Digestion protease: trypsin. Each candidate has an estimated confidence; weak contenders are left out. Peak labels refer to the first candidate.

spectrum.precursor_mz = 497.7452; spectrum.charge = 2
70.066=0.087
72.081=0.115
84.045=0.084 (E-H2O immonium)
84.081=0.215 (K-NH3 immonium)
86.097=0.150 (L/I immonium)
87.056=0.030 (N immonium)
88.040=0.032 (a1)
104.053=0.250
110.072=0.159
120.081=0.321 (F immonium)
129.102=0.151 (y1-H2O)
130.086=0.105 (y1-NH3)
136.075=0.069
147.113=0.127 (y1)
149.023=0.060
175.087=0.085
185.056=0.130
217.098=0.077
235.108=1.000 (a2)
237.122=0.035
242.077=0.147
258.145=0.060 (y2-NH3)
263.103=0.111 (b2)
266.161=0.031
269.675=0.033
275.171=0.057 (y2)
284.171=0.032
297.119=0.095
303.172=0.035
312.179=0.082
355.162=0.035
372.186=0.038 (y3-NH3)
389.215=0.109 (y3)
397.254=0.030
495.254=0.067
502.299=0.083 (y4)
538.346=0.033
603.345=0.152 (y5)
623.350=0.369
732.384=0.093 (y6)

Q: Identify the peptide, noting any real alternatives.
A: DFETLNQK
Estimated probability: 99%

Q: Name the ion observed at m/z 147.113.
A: That's y1 at m/z 147.113, in other words the last residue (K), charge 1+.